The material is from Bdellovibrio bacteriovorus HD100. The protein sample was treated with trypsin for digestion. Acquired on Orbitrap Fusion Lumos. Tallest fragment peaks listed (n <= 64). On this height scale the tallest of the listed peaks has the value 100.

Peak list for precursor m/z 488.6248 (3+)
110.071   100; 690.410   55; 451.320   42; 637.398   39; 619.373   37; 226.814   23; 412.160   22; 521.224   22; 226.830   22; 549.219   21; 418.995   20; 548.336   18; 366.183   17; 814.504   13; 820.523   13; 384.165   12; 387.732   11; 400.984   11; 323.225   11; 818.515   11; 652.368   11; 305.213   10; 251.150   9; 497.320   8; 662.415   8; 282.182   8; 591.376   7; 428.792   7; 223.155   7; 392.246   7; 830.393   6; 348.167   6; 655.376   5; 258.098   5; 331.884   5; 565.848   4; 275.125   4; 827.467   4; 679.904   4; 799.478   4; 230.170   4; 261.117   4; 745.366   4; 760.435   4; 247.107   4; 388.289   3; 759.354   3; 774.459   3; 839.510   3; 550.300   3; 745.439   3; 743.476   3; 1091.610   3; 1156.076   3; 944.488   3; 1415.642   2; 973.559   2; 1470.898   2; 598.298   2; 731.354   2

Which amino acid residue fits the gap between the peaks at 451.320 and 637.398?
The spacing comes out at 186.078. That corresponds to tryptophan (W), residue mass 186.079.

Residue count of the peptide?
It contains 8 residues.

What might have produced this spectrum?
  [+304.2071]-SVGAAHWK[+304.2071], 0.99

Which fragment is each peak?
110.071	imm. H
305.213	tag ion
387.732	y3(2+)
392.246	b1
451.320	y1
548.336	b3
591.376	a4
619.373	b4
637.398	y2
662.415	a5
690.410	b5
774.459	y3
799.478	a6
827.467	b6
973.559	y6

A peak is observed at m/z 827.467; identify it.
m/z 827.467 is assigned as b6, that is, the first 6 residues (SVGAAH), charge 1+.

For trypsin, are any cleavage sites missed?
Missed sites: 0.

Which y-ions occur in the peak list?
y1, y2, y3 and y6.